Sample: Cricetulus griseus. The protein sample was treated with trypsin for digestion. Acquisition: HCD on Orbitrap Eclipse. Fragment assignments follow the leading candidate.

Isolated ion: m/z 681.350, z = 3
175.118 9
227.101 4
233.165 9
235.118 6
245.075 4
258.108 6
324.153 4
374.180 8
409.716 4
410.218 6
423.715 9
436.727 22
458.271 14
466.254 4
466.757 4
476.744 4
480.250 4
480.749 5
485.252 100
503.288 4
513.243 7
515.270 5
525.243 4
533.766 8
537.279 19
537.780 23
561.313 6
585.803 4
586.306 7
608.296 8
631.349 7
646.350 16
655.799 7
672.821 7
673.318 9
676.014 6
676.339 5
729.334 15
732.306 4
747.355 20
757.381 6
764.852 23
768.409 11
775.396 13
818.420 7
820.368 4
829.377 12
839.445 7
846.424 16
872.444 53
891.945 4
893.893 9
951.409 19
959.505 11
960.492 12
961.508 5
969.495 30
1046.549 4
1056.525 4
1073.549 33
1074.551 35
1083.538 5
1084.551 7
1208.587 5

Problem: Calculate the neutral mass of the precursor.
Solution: 2041.028 Da; that is (m/z − 1.00728) times 3.

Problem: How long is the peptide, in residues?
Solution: Length: 18 residues.

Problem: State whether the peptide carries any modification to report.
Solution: No modifications to list.

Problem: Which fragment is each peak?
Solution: 175.118 y1 +R, 458.271 y4 +PVS, 646.350 y6 +ST, 775.396 y7 +E, 872.444 y8 +P, 436.727 y8^2, 969.495 y9 +P, 485.252 y9^2, 1083.538 y10 +N, 513.243 b4, 747.355 b6 +PH, 374.180 b6^2, 846.424 b7 +V, 423.715 b7^2, 959.505 b8 +L, 1073.549 b9 +N, 537.279 b9^2, 585.803 b10^2 +P, 757.381 y7-H2O, 476.744 y9-NH3^2, 533.766 y10-NH3^2, 1056.525 b9-NH3, 233.165 a2, 227.101 int. PE, 235.118 int. HP, 324.153 int. PPE, 561.313 int. PHVLN, 537.780 b9^2 isotope, 1074.551 b9 isotope, 1084.551 y10 isotope

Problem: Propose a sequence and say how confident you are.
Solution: LFDHPHVLNPPESTPVSR 99%